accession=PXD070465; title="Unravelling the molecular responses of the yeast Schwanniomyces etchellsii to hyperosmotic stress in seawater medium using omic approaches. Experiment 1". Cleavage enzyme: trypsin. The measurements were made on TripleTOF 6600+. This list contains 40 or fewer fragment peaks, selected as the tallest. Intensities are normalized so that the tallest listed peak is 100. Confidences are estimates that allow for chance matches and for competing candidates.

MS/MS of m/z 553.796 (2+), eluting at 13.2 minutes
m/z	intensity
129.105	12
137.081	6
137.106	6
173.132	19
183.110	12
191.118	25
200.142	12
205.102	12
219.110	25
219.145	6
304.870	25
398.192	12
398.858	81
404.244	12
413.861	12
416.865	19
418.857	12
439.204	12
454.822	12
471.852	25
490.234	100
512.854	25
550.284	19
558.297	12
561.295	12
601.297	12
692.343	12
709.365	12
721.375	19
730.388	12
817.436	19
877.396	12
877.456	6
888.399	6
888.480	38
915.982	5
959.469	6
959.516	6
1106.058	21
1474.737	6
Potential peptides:
- FAAGLENGTVK, 0.90
PTMs: none; Elemental formula: C49H79N13O16; Calculated mass: 1105.5768 Da; Intensity explained: 17%
Matched peaks: a2 (191.118); b2 (219.110); y4 (404.244); y8 (817.436); y9 (888.480); y10 (959.516)